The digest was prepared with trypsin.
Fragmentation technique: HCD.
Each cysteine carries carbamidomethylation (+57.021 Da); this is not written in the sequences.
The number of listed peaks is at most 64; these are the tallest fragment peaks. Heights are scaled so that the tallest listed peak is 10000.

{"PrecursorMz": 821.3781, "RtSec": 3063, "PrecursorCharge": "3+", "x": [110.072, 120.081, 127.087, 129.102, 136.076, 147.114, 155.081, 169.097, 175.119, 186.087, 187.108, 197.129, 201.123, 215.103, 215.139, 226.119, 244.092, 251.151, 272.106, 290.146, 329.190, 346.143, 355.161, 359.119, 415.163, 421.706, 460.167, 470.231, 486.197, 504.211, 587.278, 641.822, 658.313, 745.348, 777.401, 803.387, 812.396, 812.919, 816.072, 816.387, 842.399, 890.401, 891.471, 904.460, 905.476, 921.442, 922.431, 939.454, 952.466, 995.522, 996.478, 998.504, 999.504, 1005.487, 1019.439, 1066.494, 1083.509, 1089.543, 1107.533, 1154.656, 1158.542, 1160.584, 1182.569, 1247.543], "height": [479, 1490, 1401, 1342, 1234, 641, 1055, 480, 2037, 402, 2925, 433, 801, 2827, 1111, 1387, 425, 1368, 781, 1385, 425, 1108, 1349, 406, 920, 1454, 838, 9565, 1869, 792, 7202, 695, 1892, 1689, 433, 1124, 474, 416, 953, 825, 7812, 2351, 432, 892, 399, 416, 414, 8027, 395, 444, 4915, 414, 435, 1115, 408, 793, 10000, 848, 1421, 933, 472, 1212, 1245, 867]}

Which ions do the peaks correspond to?
175.119: y1+ +R; 290.146: y2+ +D; 587.278: y5+ +PAE; 658.313: y6+ +A; 745.348: y7+ +S; 842.399: y8+ +P; 421.706: y8++; 939.454: y9+ +P; 470.231: y9++; 996.478: y10+ +G; 1083.509: y11+ +S; 1182.569: y12+ +V; 215.103: b2+ +N(deam)V; 346.143: b3+ +M; 504.211: b5+ +SA; 922.431: b9+; 921.442: y9-H2O+; 415.163: b4-H2O+; 486.197: b5-H2O+; 1019.439: b10-H2O+; 187.108: a2+; 127.087: int GP-CO; 155.081: int GP; 169.097: int AP; 197.129: int LT-H2O; 215.139: int LT; 244.092: int DQ; 359.119: int DDQ; 460.167: int TDDQ; 120.081: immonium F

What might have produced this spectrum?
1) N(deam)VMSAFGLTDDQVSGPPSAPAEDR 0.99

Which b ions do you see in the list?
b2, b3, b5 and b9.